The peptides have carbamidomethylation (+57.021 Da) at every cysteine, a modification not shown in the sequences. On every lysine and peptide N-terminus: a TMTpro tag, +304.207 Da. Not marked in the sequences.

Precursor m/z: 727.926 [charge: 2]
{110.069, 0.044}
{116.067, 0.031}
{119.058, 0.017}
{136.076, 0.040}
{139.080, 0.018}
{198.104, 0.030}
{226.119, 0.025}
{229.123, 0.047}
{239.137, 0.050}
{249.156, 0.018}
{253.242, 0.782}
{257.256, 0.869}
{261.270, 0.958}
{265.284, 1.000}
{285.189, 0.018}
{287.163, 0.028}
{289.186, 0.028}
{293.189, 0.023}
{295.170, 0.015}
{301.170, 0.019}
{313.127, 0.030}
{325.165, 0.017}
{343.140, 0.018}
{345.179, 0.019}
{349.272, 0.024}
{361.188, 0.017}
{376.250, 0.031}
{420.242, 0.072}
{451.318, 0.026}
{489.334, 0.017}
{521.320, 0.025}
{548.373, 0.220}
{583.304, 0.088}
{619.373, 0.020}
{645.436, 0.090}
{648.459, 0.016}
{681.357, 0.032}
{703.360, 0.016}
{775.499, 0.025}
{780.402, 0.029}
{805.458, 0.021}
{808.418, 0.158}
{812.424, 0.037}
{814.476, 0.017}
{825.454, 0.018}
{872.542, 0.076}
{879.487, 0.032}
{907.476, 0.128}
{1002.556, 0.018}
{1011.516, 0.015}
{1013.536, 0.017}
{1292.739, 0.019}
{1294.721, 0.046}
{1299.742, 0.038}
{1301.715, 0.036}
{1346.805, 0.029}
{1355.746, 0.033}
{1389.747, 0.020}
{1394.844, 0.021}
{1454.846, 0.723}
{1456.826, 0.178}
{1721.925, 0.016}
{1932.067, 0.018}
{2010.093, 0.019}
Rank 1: DYPQVPK, probability 0.90
PTMs: only the fixed ones
Monoisotopic mass: 1453.8426 Da
Explained intensity: 24%
Bond coverage: 6 of 6
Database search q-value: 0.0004
Precursor neutral mass: 1453.837 Da
Order taken from the database: none
Fragment matches:
ion	m/z
y1 +K	451.318
y2 +P	548.373
y4 +QV	775.499
y5 +P	872.542
b1 +D	420.242
b2 +Y	583.304
b4 +PQ	808.418
b5 +V	907.476
a5	879.487
precursor	1454.846
immonium Y	136.076

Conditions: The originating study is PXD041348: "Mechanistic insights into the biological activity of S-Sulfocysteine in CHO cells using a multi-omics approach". Source organism: Cricetulus griseus. Recorded for this sample: run type: fraction series; strain: CHO-K1 GS; material: cells; extract: tryptic peptides, high pH reversed-phase fraction; fraction: fraction 3. Peptides were produced with trypsin as the protease. Source instrument: timsTOF Pro.